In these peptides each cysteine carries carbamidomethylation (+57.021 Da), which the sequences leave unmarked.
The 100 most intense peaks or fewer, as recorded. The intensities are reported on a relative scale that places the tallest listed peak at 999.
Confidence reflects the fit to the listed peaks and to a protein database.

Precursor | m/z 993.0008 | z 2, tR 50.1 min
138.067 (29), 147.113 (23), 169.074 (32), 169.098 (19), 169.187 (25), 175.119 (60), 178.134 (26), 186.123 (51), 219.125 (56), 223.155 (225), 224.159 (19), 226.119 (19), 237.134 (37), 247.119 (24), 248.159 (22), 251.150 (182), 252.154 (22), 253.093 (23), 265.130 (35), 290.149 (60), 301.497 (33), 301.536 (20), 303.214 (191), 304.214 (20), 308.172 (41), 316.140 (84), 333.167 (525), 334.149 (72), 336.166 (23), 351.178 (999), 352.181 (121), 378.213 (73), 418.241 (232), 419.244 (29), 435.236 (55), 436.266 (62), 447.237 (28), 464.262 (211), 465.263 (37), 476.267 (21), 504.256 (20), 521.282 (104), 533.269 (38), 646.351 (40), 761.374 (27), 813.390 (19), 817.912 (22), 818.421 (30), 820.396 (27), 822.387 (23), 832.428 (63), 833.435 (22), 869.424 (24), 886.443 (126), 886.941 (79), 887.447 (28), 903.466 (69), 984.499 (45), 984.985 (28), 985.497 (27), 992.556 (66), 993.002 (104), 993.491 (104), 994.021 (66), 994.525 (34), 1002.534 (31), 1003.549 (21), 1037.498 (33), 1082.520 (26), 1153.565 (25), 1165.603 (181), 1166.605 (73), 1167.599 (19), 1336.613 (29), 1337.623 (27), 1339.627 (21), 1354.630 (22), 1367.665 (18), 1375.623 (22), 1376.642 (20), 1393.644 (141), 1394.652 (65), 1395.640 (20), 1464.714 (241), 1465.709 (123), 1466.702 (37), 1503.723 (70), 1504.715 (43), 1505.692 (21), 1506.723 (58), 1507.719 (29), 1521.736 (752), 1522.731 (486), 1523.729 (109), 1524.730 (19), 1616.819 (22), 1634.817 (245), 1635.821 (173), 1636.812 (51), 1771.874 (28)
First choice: NVHIGPSDYVAWLDDRK (99%)
Chemical formula: C89H133N25O27 | Calculated monoisotopic mass: 1983.9803 Da | Cleavages seen: 14 of 16 | From protein: Inositol-3-phosphate synthase (OGH68_18540, A0ABY6I8E6) | Neutral mass: 1983.987 Da | Order not fixed by the main ion series: N1-V2, S7-D8
Labelled peaks: 147.113 y1; 186.123 a2; 223.155 int(HI-CO); 224.159 int(HI-CO) isotope; 237.134 int(VH); 251.150 int(HI); 252.154 int(HI) isotope; 303.214 y2; 308.172 int(HIG); 333.167 b3-H2O; 334.149 b3-NH3; 351.178 b3; 352.181 b3 isotope; 418.241 y3; 419.244 y3 isotope; 436.266 a4; 447.237 b4-NH3; 464.262 b4; 465.263 b4 isotope; 504.256 b5-NH3; 521.282 b5; 533.269 y4; 646.351 y5; 761.374 y13^2+; 817.912 y14^2+; 818.421 y14^2+ isotope; 820.396 b8; 832.428 y6; 833.435 y6 isotope; 886.443 y15^2+; 886.941 y15^2+ isotope; 887.447 y15^2+ 2nd isotope; 903.466 y7; 993.002 precursor^2+; 1002.534 y8; 1082.520 b10; 1153.565 b11; 1165.603 y9; 1166.605 y9 isotope; 1167.599 y9 2nd isotope; 1367.665 y11; 1464.714 y12; 1465.709 y12 isotope; 1466.702 y12 2nd isotope; 1503.723 y13-H2O; 1504.715 y13-H2O isotope; 1521.736 y13; 1522.731 y13 isotope; 1523.729 y13 2nd isotope; 1524.730 y13 3rd isotope; 1616.819 y14-H2O; 1634.817 y14; 1635.821 y14 isotope; 1636.812 y14 2nd isotope; 1771.874 y15

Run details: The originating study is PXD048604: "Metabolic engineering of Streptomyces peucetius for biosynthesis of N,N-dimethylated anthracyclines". This sample is of Streptomyces peucetius subsp. caesius origin. Digestion was done with trypsin. Fragmentation was carried out by HCD, with Q Exactive HF as the instrument.